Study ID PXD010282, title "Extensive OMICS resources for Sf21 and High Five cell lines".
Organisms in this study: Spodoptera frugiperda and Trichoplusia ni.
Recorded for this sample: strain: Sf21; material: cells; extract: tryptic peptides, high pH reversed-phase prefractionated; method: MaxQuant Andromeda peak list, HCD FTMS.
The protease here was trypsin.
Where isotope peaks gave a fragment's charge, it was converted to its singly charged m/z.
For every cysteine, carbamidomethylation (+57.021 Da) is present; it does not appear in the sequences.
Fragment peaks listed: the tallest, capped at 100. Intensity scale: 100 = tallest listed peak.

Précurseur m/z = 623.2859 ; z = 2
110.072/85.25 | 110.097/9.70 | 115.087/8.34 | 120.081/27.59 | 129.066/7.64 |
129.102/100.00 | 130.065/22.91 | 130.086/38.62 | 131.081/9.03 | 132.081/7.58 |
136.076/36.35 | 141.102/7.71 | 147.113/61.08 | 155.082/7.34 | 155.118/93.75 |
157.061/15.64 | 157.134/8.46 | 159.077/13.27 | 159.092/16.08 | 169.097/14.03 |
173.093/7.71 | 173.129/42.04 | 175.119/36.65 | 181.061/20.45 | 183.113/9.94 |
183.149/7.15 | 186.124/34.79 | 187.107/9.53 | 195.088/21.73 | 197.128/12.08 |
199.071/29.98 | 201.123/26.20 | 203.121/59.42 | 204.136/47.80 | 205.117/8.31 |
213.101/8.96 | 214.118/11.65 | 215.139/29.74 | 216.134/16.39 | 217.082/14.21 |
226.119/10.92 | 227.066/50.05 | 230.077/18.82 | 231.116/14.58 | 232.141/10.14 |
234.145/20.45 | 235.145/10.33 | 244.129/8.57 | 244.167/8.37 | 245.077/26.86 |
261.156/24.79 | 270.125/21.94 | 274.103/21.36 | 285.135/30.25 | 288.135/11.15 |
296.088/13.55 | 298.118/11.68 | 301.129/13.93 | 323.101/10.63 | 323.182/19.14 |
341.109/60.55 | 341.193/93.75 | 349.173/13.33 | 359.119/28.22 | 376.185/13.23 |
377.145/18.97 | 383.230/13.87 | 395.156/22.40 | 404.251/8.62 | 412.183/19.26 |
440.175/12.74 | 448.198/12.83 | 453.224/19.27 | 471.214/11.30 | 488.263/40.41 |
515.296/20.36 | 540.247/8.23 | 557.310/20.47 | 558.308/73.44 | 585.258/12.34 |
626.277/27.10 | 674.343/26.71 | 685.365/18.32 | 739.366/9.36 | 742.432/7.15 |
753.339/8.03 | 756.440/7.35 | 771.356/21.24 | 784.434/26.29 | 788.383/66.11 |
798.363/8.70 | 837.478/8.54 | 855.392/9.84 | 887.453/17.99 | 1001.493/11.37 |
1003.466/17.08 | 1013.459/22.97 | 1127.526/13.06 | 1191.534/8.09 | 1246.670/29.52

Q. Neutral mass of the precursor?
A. The neutral mass is 1244.557 Da, from (m/z − 1.00728) × 2.

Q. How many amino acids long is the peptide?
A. 10 amino acid residues.

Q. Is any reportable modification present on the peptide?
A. Modifications to report: none.

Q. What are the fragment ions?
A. 147.113 -> y1 +K; 204.136 -> y2 +G; 341.193 -> y3 +H; 488.263 -> y4 +F; 674.343 -> y5 +W; 788.383 -> y6 +N; 887.453 -> y7 +V; 1001.493 -> y8 +N; 245.077 -> b2 +ED; 359.119 -> b3 +N; 129.102 -> y1-H2O; 130.086 -> y1-NH3; 186.124 -> y2-H2O; 187.107 -> y2-NH3; 323.182 -> y3-H2O; 771.356 -> y6-NH3; 227.066 -> b2-H2O; 341.109 -> b3-H2O; 440.175 -> b4-H2O; 217.082 -> a2; 448.198 -> int. NWF; 471.214 -> int. WFH; 585.258 -> int. NWFH; 110.072 -> imm H; 120.081 -> imm F; 159.092 -> imm W

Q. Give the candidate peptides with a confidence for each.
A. EDNVNWFHGK
How sure: very strong

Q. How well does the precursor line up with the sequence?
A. Referenced to the computed m/z of 623.2860, the error is -0.2 ppm.

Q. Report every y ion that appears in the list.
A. y1, y2, y3, y4, y5, y6, y7 and y8.

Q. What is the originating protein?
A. Tyrosine-protein kinase (SFRICE_012141, A0A2H1V047, Spodoptera frugiperda), residues 23 to 32; it is shared, with other genes numbering 2.